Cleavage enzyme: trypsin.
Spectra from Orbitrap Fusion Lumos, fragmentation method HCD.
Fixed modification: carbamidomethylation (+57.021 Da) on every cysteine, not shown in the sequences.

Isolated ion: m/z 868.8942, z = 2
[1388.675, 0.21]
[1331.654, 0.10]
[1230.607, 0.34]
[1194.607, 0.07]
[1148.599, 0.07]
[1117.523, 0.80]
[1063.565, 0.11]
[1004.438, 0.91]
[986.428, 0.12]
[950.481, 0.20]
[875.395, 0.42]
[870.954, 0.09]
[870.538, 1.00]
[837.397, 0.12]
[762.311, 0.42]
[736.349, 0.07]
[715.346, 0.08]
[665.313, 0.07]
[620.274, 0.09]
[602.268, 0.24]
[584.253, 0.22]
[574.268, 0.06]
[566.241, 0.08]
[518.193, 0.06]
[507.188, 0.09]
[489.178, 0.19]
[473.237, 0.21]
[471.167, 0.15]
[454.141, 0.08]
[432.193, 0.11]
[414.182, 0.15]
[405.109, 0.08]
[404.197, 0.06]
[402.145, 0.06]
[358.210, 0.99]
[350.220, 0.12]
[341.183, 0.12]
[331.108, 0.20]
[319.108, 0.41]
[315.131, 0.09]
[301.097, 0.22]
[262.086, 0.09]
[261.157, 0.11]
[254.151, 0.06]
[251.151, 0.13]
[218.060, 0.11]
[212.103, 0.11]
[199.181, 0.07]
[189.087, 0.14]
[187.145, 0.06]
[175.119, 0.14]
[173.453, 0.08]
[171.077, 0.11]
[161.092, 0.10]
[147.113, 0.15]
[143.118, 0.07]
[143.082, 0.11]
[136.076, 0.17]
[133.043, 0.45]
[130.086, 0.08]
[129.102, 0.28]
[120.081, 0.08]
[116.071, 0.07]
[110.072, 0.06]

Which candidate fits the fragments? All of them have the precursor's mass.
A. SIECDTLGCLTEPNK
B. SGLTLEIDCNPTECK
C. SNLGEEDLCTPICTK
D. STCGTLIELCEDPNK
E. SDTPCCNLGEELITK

The answer is D. Matched b and y ions: 3 for A, 1 for B, 1 for C, 14 for D and 1 for E.

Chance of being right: 99%
Peak annotations: 147.113 = y1 | 261.157 = y2 | 358.210 = y3 | 473.237 = y4 | 762.311 = y6 | 875.395 = y7 | 1004.438 = y8 | 1117.523 = y9 | 1230.607 = y10 | 1331.654 = y11 | 1388.675 = y12 | 189.087 = b2 | 507.188 = b5 | 620.274 = b6 | 129.102 = y1-H2O | 130.086 = y1-NH3 | 341.183 = y3-NH3 | 986.428 = y8-H2O | 171.077 = b2-H2O | 331.108 = b3-H2O | 489.178 = b5-H2O | 715.346 = b7-H2O | 161.092 = a2 | 212.103 = int. PN | 218.060 = int. CG | 262.086 = int. TC | 301.097 = int. TCG-H2O | 319.108 = int. TCG | 405.109 = int. CED | 432.193 = int. CGTL | 518.193 = int. LCED | 133.043 = C(cam) immonium